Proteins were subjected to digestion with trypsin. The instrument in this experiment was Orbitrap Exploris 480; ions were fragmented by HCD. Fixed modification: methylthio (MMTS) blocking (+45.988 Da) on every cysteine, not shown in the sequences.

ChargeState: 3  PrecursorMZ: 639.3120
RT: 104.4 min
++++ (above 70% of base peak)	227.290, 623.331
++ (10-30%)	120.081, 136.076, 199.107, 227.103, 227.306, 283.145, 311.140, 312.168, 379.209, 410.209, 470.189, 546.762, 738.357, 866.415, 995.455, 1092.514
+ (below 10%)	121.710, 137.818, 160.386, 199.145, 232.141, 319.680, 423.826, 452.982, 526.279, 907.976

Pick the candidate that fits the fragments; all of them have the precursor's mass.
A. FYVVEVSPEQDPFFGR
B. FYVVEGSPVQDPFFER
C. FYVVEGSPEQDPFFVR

A: FYVVEVSPEQDPFFGR.

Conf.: 99%
What each peak is: 120.081 = immonium F | 136.076 = immonium Y | 199.107 = internal-PE-CO | 199.145 = internal-VV | 227.103 = internal-PE | 232.141 = y2 | 283.145 = a2 | 311.140 = b2 | 312.168 = y5++ | 379.209 = y3 | 410.209 = b3 | 470.189 = internal-PEQD | 526.279 = y4 | 546.762 = y9++ | 623.331 = y5 | 738.357 = y6 | 866.415 = y7 | 995.455 = y8 | 1092.514 = y9